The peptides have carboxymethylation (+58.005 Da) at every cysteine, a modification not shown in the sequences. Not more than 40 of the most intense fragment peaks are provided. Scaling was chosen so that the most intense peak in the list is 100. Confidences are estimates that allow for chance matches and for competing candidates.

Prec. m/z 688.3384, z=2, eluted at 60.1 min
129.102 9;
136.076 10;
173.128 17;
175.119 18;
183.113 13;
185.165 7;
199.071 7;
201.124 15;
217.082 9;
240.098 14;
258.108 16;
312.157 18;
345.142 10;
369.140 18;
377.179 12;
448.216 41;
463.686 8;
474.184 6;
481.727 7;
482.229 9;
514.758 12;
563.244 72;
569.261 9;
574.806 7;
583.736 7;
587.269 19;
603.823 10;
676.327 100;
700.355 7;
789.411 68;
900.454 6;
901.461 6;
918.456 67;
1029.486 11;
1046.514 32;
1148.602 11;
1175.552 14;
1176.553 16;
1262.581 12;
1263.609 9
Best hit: LSEQELLDASDR - 0.99
Modifications: none
Molecular formula: C56H94N16O24
Monoisotopic mass: 1374.6627 Da
Mass error: -0.3 ppm
Backbone bonds with an ion: 10 of 11
Precursor neutral mass: 1374.662 Da
Order not fixed by the main ion series: S10-D11
Ions assigned: 175.119: y1, 377.179: y3, 448.216: y4, 563.244: y5, 676.327: y6, 789.411: y7, 918.456: y8, 1046.514: y9, 1175.552: y10, 1262.581: y11, 201.124: b2, 587.269: b5, 700.355: b6, 1029.486: y9-NH3, 514.758: y9-H2O(2+), 183.113: b2-H2O, 312.157: b3-H2O, 569.261: b5-H2O, 173.128: a2, 199.071: SE-H2O internal, 217.082: SE internal, 240.098: EQ-H2O internal, 258.108: EQ internal, 345.142: SEQ internal, 474.184: SEQE internal, 1176.553: y10 isotope

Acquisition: Sample source (organism): Sus scrofa. The sample: material: vocal fold; treatment: native (not decellularized). Protein cleavage by trypsin. These spectra were measured on Orbitrap Fusion.